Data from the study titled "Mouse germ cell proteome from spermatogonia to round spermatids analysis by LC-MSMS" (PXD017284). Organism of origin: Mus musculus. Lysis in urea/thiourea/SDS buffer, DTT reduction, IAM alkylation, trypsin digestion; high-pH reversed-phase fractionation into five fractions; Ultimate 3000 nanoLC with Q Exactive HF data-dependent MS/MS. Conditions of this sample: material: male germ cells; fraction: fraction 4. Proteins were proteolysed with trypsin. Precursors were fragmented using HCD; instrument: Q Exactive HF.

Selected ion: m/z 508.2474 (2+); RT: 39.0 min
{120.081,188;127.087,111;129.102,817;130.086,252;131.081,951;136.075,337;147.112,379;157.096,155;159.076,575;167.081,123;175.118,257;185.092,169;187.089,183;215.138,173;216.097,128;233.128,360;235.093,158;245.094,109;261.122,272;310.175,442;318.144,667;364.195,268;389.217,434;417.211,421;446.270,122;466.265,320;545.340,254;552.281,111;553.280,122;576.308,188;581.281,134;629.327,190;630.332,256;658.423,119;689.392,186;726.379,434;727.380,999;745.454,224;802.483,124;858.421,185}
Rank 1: SAMPYGVYK
Probability: 0.99
Modified residues: none | Formula: C47H70N10O13S | Monoisotopic mass: 1014.4845 Da | Precursor mass error: -4.1 ppm | Bonds covered: 6 of 8 | Protein: Arginyl-tRNA--protein transferase 1 (Ate1, Q9Z2A5) | Position in protein: 476-484 | Organism: Mus musculus | Order taken from the database: S1-A2, G6-V7
Peak labels:
* 131.081 = a2
* 129.102 = y1-H2O
* 318.144 = PYG internal
* 159.076 = b2
* 310.175 = y2
* 726.379 = y6
* 417.211 = PYGV internal
* 147.112 = y1
* 136.075 = imm. Y
* 466.265 = y4
* 130.086 = y1-NH3
* 629.327 = y5